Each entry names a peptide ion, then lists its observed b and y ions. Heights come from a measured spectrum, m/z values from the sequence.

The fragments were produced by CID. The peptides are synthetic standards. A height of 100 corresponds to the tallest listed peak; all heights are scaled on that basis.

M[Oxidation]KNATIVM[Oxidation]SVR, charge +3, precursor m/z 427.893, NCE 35
137.597; 1% = y2 2+
138.572; 1% = b2 2+
175.119; 4% = y1
181.113; 1% = y3 2+
231.112; 1% = b4 2+
254.631; 11% = y4 2+
274.187; 5% = y2
276.138; 1% = b2
281.636; 15% = b5 2+
304.165; 78% = y5 2+
338.178; 26% = b6 2+
361.219; 65% = y3
387.713; 37% = b7 2+
390.181; 3% = b3
411.231; 5% = y7 2+
461.218; 22% = b4
461.230; 22% = b8 2+
503.771; 1% = y9 2+
504.746; 4% = b9 2+
508.255; 100% = y4
554.280; 4% = b10 2+
562.265; 28% = b5
567.819; 5% = y10 2+
607.323; 65% = y5
675.349; 57% = b6
720.407; 14% = y6
774.418; 5% = b7
821.455; 1% = y7

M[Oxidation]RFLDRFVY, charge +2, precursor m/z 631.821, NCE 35
182.081; 2% = y1
281.150; 3% = y2
304.144; 4% = b2
340.165; 1% = b5 2+
350.177; 2% = y5 2+
418.216; 19% = b6 2+
428.218; 2% = y3
451.212; 19% = b3
480.253; 1% = y7 2+
491.750; 17% = b7 2+
541.284; 61% = b8 2+
558.303; 7% = y8 2+
564.296; 5% = b4
584.319; 100% = y4
679.323; 58% = b5
699.346; 7% = y5
812.430; 6% = y6
835.424; 1% = b6
959.499; 23% = y7
982.493; 1% = b7
1081.561; 2% = b8
1115.600; 1% = y8

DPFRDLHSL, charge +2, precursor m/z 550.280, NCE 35
213.087; 1% = b2
219.134; 2% = y2
235.142; 1% = y4 2+
258.632; 1% = b4 2+
316.145; 1% = b5 2+
356.193; 2% = y3
360.155; 1% = b3
372.687; 1% = b6 2+
441.217; 17% = b7 2+
444.240; 2% = y7 2+
469.277; 8% = y4
484.733; 20% = b8 2+
492.767; 100% = y8 2+
516.257; 7% = b4
584.304; 1% = y5
631.283; 12% = b5
740.405; 1% = y6
744.367; 5% = b6
881.426; 4% = b7
887.473; 1% = y7
968.458; 1% = b8
984.526; 1% = y8

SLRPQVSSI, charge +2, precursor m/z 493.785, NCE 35
201.123; 11% = b2
219.134; 38% = y2
291.672; 1% = b5 2+
306.166; 35% = y3
341.206; 5% = b6 2+
357.224; 65% = b3
384.722; 13% = b7 2+
393.727; 1% = y7 2+
405.234; 10% = y4
428.238; 83% = b8 2+
450.269; 1% = y8 2+
454.277; 1% = b4
533.293; 1% = y5
582.336; 16% = b5
630.346; 53% = y6
681.404; 100% = b6
768.436; 69% = b7
786.447; 15% = y7
855.468; 45% = b8

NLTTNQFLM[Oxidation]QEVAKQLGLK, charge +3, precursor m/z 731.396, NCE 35
215.655; 1% = y4 2+
228.134; 4% = b2
260.197; 1% = y2
317.218; 1% = y3
329.182; 1% = b3
379.250; 1% = y7 2+
428.784; 1% = y8 2+
430.230; 1% = b4
430.302; 1% = y4
493.306; 1% = y9 2+
544.273; 1% = b5
557.335; 1% = y10 2+
558.361; 1% = y5
630.853; 1% = y11 2+
672.331; 1% = b6
686.456; 1% = y6
687.395; 5% = y12 2+
757.493; 1% = y7
817.914; 1% = b14 2+
819.400; 1% = b7
824.958; 5% = y14 2+
856.561; 1% = y8
881.980; 10% = y15 2+
932.484; 35% = b8
932.503; 35% = y16 2+
938.485; 1% = b16 2+
983.027; 100% = y17 2+
985.604; 2% = y9
1023.538; 1% = b18 2+
1039.569; 1% = y18 2+
1079.519; 1% = b9
1113.663; 1% = y10
1207.578; 1% = b10
1260.698; 1% = y11
1336.620; 1% = b11
1435.689; 1% = b12
1648.909; 1% = y14

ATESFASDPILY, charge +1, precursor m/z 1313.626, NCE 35
389.167; 1% = b4
408.249; 1% = y3
505.302; 19% = y4
536.235; 3% = b5
607.272; 8% = b6
620.329; 5% = y5
694.304; 4% = b7
707.361; 5% = y6
778.398; 4% = y7
809.331; 35% = b8
906.384; 1% = b9
925.467; 4% = y8
1012.499; 3% = y9
1019.468; 45% = b10
1132.552; 100% = b11
1141.541; 1% = y10
1242.589; 1% = y11

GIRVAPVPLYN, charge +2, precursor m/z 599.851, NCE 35
171.113; 1% = b2
249.163; 1% = b5 2+
296.124; 14% = y2
327.214; 1% = b3
395.750; 3% = b8 2+
409.208; 1% = y3
426.282; 1% = b4
452.292; 9% = b9 2+
497.319; 12% = b5
506.261; 90% = y4
514.798; 1% = y9 2+
533.824; 83% = b10 2+
571.340; 2% = y10 2+
594.372; 1% = b6
693.441; 100% = b7
702.382; 11% = y6
773.419; 1% = y7
790.493; 1% = b8
872.488; 2% = y8
903.577; 26% = b9
1028.589; 1% = y9
1066.641; 9% = b10

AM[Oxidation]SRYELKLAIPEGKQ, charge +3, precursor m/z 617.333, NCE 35
219.080; 1% = b2
231.121; 1% = y4 2+
231.610; 1% = b4 2+
275.171; 1% = y2
279.648; 1% = y5 2+
306.112; 1% = b3
313.142; 2% = b5 2+
332.193; 5% = y3
336.190; 1% = y6 2+
371.708; 1% = y7 2+
428.250; 1% = y8 2+
434.205; 1% = b7 2+
461.235; 1% = y4
462.213; 2% = b4
492.298; 4% = y9 2+
498.253; 8% = b8 2+
548.840; 21% = y10 2+
554.795; 17% = b9 2+
558.288; 64% = y5
590.313; 31% = b10 2+
625.276; 3% = b5
646.855; 50% = b11 2+
671.372; 16% = y6
694.893; 1% = y12 2+
695.382; 2% = b12 2+
742.409; 16% = y7
754.319; 19% = b6
759.903; 23% = b13 2+
772.943; 2% = y13 2+
788.414; 10% = b14 2+
816.459; 2% = y14 2+
852.461; 100% = b15 2+
855.493; 15% = y8
867.403; 28% = b7
889.977; 1% = y15 2+
983.588; 1% = y9
995.498; 5% = b8
1096.672; 1% = y10
1108.582; 1% = b9
1179.619; 1% = b10
1292.703; 4% = b11

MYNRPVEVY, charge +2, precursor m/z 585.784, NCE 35
182.081; 8% = y1
281.150; 11% = y2
283.131; 1% = b4 2+
295.111; 3% = b2
331.658; 1% = b5 2+
381.192; 1% = b6 2+
381.711; 1% = y6 2+
409.154; 1% = b3
410.192; 2% = y3
445.713; 10% = b7 2+
495.247; 100% = b8 2+
509.261; 1% = y4
520.264; 1% = y8 2+
565.255; 7% = b4
606.313; 5% = y5
662.308; 1% = b5
761.376; 9% = b6
762.414; 5% = y6
876.457; 8% = y7
890.419; 27% = b7
989.487; 25% = b8
1039.521; 2% = y8

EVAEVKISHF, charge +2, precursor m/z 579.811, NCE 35
166.086; 2% = y1
229.118; 11% = b2
300.155; 13% = b3
303.145; 15% = y2
316.182; 1% = y5 2+
365.716; 11% = y6 2+
385.226; 1% = b7 2+
390.177; 17% = y3
429.198; 18% = b4
430.237; 8% = y7 2+
465.756; 100% = y8 2+
497.272; 86% = b9 2+
503.261; 23% = y4
515.290; 24% = y9 2+
528.266; 10% = b5
631.356; 52% = y5
656.361; 2% = b6
730.425; 57% = y6
769.445; 8% = b7
856.477; 8% = b8
859.467; 26% = y7
930.504; 50% = y8
993.536; 9% = b9
1029.573; 1% = y9

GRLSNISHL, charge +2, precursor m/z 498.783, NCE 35
214.130; 2% = b2
235.142; 1% = y4 2+
264.648; 1% = b5 2+
269.161; 31% = y2
292.164; 1% = y5 2+
321.190; 3% = b6 2+
327.214; 1% = b3
356.193; 20% = y3
364.706; 2% = b7 2+
392.222; 1% = y7 2+
414.246; 2% = b4
433.236; 84% = b8 2+
469.277; 4% = y4
470.272; 3% = y8 2+
528.289; 8% = b5
583.320; 2% = y5
641.373; 43% = b6
670.352; 4% = y6
728.405; 100% = b7
783.436; 6% = y7
865.464; 5% = b8

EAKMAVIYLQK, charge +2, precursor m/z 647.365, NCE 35
201.087; 1% = b2
266.133; 1% = b5 2+
275.171; 8% = y2
329.182; 6% = b3
372.210; 1% = b7 2+
382.239; 3% = y6 2+
388.255; 15% = y3
453.741; 1% = b8 2+
460.222; 22% = b4
483.278; 2% = y8 2+
510.283; 2% = b9 2+
531.260; 11% = b5
547.326; 74% = y9 2+
551.319; 58% = y4
574.313; 4% = b10 2+
582.844; 75% = y10 2+
630.328; 20% = b6
664.403; 64% = y5
743.412; 13% = b7
763.471; 56% = y6
834.508; 100% = y7
906.475; 8% = b8
965.549; 86% = y8
1019.559; 9% = b9
1093.644; 4% = y9
1147.618; 12% = b10
1164.681; 1% = y10